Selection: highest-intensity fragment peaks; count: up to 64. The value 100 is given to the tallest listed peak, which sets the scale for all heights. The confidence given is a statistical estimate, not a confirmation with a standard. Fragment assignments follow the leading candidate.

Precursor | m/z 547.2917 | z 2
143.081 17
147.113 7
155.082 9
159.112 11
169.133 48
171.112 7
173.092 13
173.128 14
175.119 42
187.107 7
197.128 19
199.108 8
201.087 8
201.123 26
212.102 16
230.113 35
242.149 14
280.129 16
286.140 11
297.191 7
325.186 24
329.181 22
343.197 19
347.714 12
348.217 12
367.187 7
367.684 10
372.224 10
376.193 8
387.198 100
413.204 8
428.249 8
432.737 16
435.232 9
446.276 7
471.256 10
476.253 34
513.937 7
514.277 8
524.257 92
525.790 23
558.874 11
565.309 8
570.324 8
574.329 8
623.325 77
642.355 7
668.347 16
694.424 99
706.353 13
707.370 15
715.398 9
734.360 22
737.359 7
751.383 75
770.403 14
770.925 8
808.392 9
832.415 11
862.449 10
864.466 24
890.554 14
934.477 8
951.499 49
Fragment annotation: 175.119: y1; 387.198: y3; 524.257: y4; 623.325: y5; 751.383: y6; 376.193: y6(2+); 864.466: y7; 432.737: y7(2+); 951.499: y8; 476.253: y8(2+); 143.081: b1; 230.113: b2; 343.197: b3; 471.256: b4; 570.324: b5; 734.360: y6-NH3; 367.187: y6-H2O(2+); 367.684: y6-NH3(2+); 934.477: y8-NH3; 212.102: b2-H2O; 325.186: b3-H2O; 173.128: internal SL-CO; 201.123: internal SL; 242.149: internal LQ; 329.181: internal SLQ; 428.249: internal SLQV
ID: (carb)-VSLQVHPDR - 0.99
Mass error: +1.1 ppm | Bond coverage: 7 of 8 | Taxon: Homo sapiens

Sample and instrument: The analysed material came from Homo sapiens. Sample details: strain: NB4; material: cells; medium: RPMI-1640; method: label-free nanoLC-MS/MS, Q Exactive, Top10 HCD. Digestion enzyme: trypsin. Which fragmentation method? HCD.